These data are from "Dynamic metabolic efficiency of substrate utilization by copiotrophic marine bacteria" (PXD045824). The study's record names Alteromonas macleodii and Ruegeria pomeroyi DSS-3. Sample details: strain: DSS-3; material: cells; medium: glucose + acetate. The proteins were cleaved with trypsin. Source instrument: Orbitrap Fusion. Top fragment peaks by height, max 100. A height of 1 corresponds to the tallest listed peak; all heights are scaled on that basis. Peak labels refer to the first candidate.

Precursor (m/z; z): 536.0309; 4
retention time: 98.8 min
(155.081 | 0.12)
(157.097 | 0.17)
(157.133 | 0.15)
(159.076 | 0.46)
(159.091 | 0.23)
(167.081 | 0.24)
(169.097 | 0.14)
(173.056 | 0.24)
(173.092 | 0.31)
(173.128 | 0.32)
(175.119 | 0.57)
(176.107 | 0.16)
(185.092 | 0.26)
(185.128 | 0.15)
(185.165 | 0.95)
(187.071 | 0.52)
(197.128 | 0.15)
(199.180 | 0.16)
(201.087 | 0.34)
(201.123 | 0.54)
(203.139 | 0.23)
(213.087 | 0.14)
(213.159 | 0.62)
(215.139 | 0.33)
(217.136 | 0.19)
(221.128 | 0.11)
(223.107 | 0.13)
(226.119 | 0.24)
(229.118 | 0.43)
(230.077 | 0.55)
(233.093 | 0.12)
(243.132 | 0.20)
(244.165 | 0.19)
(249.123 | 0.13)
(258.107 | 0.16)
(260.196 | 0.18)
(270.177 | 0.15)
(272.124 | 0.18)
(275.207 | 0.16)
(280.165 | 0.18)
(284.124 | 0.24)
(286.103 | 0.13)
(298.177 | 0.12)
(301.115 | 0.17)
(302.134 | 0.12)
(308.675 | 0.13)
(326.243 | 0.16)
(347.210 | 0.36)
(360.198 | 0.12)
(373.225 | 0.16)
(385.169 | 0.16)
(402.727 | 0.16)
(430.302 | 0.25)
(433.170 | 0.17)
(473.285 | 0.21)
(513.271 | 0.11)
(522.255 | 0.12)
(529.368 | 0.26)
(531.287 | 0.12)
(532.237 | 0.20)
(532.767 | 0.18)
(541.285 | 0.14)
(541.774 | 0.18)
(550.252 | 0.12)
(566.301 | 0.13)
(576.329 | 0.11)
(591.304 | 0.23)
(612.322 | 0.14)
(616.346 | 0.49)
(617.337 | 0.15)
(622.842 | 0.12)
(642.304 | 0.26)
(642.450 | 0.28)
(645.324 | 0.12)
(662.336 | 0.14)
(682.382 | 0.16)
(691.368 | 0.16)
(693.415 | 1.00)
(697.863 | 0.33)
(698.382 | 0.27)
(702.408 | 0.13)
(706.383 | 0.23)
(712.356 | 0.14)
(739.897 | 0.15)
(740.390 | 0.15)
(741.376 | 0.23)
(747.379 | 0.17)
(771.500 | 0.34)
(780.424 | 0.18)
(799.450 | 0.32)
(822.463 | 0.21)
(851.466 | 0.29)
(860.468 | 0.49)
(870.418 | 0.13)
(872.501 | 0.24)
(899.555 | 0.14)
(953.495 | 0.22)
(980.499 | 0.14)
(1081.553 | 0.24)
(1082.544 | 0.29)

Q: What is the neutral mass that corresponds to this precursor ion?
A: 2140.094 Da, which is the difference m/z − 1.00728 multiplied by 4.

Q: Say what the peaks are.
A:
* 175.119 = y1
* 221.128 = a2
* 249.123 = b2
* 270.177 = y4 2+
* 280.165 = int. IPS-H2O
* 284.124 = int. EPG
* 298.177 = int. IPS
* 302.134 = int. DSV
* 347.210 = y6 2+
* 402.727 = y7-H2O 2+
* 433.170 = b4-H2O
* 522.255 = a5
* 531.287 = y14 3+
* 532.237 = b5-H2O
* 532.767 = y9-H2O 2+
* 541.774 = y9 2+
* 550.252 = b5
* 591.304 = y10 2+
* 645.324 = b6-H2O
* 691.368 = y12 2+
* 693.415 = y6
* 739.897 = y13 2+
* 822.463 = y7
* 870.418 = b16 2+
* 953.495 = y8
* 1082.544 = y9

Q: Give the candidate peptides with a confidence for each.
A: FTDSVIPSLVEMEPGHKVR - 99%

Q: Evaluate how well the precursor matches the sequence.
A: Using the theoretical m/z of 536.0319, one obtains an error of -1.9 ppm.

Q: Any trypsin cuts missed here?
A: The enzyme failed to cut after K17, giving a count of 1.